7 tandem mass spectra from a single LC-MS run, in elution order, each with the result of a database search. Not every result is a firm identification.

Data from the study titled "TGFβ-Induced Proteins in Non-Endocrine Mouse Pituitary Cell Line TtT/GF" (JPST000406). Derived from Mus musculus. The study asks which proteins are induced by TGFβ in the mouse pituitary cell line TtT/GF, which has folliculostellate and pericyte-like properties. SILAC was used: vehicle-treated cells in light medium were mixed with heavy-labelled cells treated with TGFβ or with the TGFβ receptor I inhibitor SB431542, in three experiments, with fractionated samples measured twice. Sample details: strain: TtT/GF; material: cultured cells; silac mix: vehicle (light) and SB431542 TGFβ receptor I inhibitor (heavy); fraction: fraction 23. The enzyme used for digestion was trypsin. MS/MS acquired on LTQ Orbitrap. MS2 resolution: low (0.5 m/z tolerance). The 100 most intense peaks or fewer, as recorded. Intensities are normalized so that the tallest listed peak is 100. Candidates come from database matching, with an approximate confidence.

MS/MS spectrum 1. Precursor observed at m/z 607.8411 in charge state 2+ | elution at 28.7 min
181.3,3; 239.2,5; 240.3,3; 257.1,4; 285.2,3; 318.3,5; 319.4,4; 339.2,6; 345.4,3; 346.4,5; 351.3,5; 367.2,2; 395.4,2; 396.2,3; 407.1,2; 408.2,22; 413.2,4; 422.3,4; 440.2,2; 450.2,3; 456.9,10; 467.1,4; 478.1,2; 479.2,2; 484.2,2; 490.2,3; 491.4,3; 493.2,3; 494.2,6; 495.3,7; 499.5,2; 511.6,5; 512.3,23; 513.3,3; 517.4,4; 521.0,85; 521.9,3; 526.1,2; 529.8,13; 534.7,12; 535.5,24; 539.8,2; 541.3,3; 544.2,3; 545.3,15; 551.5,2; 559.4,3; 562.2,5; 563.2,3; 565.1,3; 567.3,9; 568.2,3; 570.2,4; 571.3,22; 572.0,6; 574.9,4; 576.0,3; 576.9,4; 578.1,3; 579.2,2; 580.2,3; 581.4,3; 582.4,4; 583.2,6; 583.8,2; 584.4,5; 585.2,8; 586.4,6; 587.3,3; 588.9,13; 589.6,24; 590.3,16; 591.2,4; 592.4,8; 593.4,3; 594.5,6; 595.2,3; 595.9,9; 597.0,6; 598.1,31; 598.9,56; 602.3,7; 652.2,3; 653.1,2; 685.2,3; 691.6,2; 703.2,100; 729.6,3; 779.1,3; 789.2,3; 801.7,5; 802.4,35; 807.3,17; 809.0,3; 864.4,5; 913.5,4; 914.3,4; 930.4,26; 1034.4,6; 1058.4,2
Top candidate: GVQQVTGHGGLR(+6.02)
Confidence in the match: 99%
PTMs: a heavy SILAC label on R12; Calculated monoisotopic mass: 1213.6623 Da; Explained intensity: 54%; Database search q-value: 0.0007; Residues whose order the peaks leave open: G1-V2, G10-L11
Fragment ions: 351.3 (y3 +GLR(+6.02)), 408.2 (y4 +G), 545.3 (y5 +H), 602.3 (y6 +G), 703.2 (y7 +T), 802.4 (y8 +V), 930.4 (y9 +Q), 529.8 (y10^2 +Q), 413.2 (b4), 512.3 (b5 +V), 807.3 (b8 +TGH), 864.4 (b9 +G), 1034.4 (b11 +GL), 913.5 (y9-17), 456.9 (y9-18^2), 521.0 (y10-18^2), 396.2 (b4-17), 494.2 (b5-18), 495.3 (b5-17), 257.1 (a3), 484.2 (a5), 598.9 (parent-18^2), 513.3 (b5+i)

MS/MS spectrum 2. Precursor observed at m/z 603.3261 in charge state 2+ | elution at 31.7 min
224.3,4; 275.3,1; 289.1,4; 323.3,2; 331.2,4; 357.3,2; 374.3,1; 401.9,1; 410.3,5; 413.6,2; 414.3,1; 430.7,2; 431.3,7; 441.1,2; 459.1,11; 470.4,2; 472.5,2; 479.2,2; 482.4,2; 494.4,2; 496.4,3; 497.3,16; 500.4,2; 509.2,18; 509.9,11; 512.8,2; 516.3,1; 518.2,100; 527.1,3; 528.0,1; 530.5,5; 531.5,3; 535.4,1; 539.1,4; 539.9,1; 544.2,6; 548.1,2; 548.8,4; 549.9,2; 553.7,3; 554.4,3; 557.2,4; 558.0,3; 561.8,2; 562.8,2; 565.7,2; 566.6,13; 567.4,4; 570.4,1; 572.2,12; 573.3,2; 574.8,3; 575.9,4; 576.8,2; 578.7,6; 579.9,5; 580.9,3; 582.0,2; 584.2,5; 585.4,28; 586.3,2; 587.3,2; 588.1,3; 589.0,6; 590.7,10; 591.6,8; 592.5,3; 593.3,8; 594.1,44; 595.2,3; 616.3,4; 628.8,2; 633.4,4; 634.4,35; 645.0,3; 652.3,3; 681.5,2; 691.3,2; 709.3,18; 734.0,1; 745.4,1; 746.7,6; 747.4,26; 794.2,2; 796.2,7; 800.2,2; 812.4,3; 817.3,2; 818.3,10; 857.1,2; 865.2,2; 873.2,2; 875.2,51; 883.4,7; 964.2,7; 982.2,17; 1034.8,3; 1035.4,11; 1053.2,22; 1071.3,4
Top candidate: GLC(+57.02)GAIHSSVAK(+6.02)
Confidence in the match: 99%
PTMs: carbamidomethylation on C3 and a heavy SILAC label on K12; Calculated monoisotopic mass: 1204.6330 Da; Explained intensity: 54%; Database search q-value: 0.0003; Residues whose order the peaks leave open: G1-L2, V10-K12
Fragment ions: 410.3 (y4), 497.3 (y5 +S), 634.4 (y6 +H), 747.4 (y7 +I), 818.3 (y8 +A), 875.2 (y9 +G), 1035.4 (y10 +C(+57.02)), 518.2 (y10^2), 331.2 (b3 +GLC(+57.02)), 459.1 (b5 +GA), 572.2 (b6 +I), 709.3 (b7 +H), 883.4 (b9 +SS), 479.2 (y5-18), 616.3 (y6-18), 509.2 (y10-18^2), 594.1 (parent-18^2), 573.3 (b6+i)

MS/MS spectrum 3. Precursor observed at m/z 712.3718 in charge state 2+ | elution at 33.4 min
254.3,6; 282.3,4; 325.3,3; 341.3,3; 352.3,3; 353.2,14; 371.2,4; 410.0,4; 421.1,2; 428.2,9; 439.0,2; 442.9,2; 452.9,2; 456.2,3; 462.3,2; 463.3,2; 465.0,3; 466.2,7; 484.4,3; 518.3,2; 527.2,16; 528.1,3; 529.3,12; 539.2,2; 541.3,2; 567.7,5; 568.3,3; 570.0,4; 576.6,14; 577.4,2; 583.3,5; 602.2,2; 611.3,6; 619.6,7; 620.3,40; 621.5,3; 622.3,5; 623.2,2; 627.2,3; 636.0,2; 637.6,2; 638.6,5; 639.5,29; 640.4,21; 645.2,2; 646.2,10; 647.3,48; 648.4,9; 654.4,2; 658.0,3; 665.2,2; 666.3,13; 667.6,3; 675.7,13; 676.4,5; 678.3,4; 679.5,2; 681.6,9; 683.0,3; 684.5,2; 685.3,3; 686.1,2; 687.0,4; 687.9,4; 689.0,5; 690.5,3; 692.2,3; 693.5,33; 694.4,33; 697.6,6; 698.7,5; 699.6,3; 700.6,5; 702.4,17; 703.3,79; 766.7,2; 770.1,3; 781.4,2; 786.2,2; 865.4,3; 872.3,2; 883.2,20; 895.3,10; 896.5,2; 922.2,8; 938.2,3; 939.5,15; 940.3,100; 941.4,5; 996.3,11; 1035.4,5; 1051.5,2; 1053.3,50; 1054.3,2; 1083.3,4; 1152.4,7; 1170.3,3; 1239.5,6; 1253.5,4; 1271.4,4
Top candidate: ALSVLGC(+57.02)GHTSSTK(+6.02)
Confidence in the match: 99%
PTMs: carbamidomethylation on C7 and a heavy SILAC label on K14; Calculated monoisotopic mass: 1422.7232 Da; Explained intensity: 50%; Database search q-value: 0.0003; Residues whose order the peaks leave open: A1-L2, S3-V4, C7-G8
Fragment ions: 428.2 (y4), 529.3 (y5 +T), 666.3 (y6 +H), 883.2 (y8 +C(+57.02)G), 940.3 (y9 +G), 1053.3 (y10 +L), 527.2 (y10^2), 1239.5 (y12 +SV), 620.3 (y12^2), 371.2 (b4), 541.3 (b6 +LG), 895.3 (b9 +C(+57.02)GH), 996.3 (b10 +T), 1083.3 (b11 +S), 1170.3 (b12 +S), 1271.4 (b13 +T), 922.2 (y9-18), 1035.4 (y10-18), 466.2 (b5-18), 1253.5 (b13-18), 456.2 (a5), 353.2 (b4-18 or y7-18^2), 576.6 (y11^2 or b12-18^2), 703.3 (parent-18^2), 941.4 (y9+i), 1054.3 (y10+i)

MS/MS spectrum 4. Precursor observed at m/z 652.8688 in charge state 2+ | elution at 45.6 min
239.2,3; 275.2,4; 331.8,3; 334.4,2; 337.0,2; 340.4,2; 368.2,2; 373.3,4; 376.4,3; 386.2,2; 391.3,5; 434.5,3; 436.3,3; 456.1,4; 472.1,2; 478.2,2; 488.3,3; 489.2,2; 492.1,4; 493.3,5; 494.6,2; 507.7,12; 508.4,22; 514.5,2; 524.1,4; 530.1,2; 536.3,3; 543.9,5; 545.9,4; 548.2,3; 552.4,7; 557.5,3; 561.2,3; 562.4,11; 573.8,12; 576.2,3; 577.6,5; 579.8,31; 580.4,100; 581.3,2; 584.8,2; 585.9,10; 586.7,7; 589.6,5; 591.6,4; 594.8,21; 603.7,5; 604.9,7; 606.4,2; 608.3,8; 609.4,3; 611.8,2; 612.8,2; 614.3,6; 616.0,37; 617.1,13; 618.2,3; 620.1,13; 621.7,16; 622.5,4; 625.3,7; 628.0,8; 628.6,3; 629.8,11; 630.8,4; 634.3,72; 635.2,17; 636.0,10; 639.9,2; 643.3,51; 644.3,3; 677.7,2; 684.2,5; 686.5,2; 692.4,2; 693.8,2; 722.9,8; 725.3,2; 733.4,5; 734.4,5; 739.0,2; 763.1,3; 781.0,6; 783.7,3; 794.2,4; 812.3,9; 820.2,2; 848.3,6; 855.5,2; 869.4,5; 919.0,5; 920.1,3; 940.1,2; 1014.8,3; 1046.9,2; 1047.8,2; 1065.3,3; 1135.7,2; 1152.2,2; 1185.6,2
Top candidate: GTVQGQLQGPVSK(+6.02)
Confidence in the match: 55%
Fragment ions: 436.3 (y4), 493.3 (y5 +G), 573.8 (y11^2), 386.2 (b4), 812.3 (b8), 869.4 (b9 +G)

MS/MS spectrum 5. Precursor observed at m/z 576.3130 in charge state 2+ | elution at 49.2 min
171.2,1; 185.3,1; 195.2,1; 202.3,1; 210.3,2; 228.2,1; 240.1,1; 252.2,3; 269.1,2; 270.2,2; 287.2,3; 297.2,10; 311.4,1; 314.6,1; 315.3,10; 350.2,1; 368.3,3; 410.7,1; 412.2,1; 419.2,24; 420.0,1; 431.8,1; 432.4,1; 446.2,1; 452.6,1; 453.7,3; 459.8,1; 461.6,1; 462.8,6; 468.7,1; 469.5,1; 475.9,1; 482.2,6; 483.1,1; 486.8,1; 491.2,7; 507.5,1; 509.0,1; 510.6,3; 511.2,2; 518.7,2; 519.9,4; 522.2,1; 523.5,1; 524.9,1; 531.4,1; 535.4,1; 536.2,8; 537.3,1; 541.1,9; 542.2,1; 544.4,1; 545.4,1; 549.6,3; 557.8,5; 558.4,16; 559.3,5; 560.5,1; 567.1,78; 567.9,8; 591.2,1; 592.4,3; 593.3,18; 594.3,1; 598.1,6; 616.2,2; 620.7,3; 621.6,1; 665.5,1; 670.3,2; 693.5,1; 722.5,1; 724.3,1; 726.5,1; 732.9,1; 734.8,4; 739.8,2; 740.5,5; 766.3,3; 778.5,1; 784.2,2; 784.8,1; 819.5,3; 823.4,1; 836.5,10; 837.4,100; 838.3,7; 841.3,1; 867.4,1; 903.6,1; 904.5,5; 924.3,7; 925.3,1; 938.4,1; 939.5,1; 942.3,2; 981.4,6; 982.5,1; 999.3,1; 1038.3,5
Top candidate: LGGSPFGPAGTGK(+6.02)
Confidence in the match: 99%
PTMs: a heavy SILAC label on K13; Calculated monoisotopic mass: 1150.6078 Da; Explained intensity: 66%; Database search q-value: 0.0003; Residues whose order the peaks leave open: P8-A9, G10-T11, G12-K13
Fragment ions: 368.3 (y4), 536.2 (y6 +PA), 593.3 (y7 +G), 740.5 (y8 +F), 837.4 (y9 +P), 419.2 (y9^2), 462.8 (y10^2 +S), 491.2 (y11^2 +G), 1038.3 (y12 +G), 519.9 (y12^2), 315.3 (b4), 616.2 (b7 +PFG), 942.3 (b11), 819.5 (y9-18), 541.1 (b6-18), 598.1 (b7-18), 766.3 (b9-18), 287.2 (a4), 297.2 (b4-18 or y7^2), 567.1 (parent-18^2), 537.3 (y6+i), 542.2 (b6-18+i), 594.3 (y7+i), 838.3 (y9+i)

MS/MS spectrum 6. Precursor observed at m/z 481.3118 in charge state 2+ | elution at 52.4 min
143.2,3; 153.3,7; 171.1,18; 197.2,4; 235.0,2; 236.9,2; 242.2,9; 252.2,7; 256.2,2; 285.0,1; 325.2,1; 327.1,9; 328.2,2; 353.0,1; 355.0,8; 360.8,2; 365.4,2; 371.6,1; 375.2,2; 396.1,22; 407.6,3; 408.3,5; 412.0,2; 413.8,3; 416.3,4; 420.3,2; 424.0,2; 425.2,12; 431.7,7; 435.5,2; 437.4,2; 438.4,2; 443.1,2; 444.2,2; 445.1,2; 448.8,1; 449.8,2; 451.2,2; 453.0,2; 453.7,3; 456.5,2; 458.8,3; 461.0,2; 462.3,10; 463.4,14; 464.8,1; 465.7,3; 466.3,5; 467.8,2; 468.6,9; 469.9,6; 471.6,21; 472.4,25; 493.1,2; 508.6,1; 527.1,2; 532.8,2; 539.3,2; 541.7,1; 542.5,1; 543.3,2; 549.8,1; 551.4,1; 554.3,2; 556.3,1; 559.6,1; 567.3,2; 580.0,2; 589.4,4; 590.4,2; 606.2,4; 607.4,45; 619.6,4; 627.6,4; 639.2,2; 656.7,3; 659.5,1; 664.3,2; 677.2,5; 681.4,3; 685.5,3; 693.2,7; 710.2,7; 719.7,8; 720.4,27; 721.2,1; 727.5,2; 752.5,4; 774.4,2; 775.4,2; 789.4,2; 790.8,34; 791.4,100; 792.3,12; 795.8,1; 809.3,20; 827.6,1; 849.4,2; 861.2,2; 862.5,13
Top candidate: VAALQNLVK(+6.02)
Confidence in the match: 99%
PTMs: a heavy SILAC label on K9; Calculated monoisotopic mass: 960.6063 Da; Explained intensity: 53%; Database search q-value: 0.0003; Residues whose order the peaks leave open: Q5-L7
Fragment ions: 252.2 (y2 +VK(+6.02)), 607.4 (y5 +QNL), 720.4 (y6 +L), 791.4 (y7 +A), 396.1 (y7^2), 862.5 (y8 +A), 171.1 (b2 +VA), 242.2 (b3 +A), 809.3 (b8), 462.3 (y4-17), 774.4 (y7-17), 466.3 (b5-17), 143.2 (a2), 327.1 (a4), 472.4 (parent-18^2), 792.3 (y7+i)

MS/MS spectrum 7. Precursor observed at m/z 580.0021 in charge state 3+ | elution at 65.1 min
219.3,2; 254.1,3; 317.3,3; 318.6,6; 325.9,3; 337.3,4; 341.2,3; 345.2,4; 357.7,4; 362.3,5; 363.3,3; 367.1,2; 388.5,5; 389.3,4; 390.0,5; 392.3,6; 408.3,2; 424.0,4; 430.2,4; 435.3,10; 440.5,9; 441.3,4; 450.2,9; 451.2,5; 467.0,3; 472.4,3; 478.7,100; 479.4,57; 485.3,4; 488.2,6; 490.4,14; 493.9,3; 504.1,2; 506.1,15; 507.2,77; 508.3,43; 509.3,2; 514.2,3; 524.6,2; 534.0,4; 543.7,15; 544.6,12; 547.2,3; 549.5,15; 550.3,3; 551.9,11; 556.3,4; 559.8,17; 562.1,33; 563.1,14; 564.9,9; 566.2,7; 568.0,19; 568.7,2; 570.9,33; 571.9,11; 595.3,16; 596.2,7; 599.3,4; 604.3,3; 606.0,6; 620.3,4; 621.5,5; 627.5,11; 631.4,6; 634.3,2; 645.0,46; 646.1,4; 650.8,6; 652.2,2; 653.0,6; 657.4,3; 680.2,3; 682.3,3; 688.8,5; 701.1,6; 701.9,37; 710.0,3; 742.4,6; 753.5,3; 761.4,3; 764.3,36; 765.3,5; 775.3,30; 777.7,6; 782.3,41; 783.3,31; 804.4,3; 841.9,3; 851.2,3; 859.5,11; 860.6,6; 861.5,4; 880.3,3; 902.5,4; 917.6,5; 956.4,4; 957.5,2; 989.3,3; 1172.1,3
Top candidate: SPAASAPSLPPAAAVLPSK(+6.02)
Confidence in the match: 99%
PTMs: a heavy SILAC label on K19; Calculated monoisotopic mass: 1736.9768 Da; Explained intensity: 31%; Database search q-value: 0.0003; Residues whose order the peaks leave open: S1-A6, P7-L9, P11-A13, P17-K19
Fragment ions: 450.2 (y4), 549.5 (y5 +V), 620.3 (y6 +A), 859.5 (y9 +PAA), 478.7 (y10^2 +P), 627.5 (y13^2 +PSL), 485.3 (b6), 782.3 (b9 +PSL), 440.5 (b10^2 +P), 559.8 (b13^2 +PAA), 595.3 (b14^2 +A), 645.0 (b15^2 +V), 701.9 (b16^2 +L), 550.3 (y5+i), 860.6 (y9+i)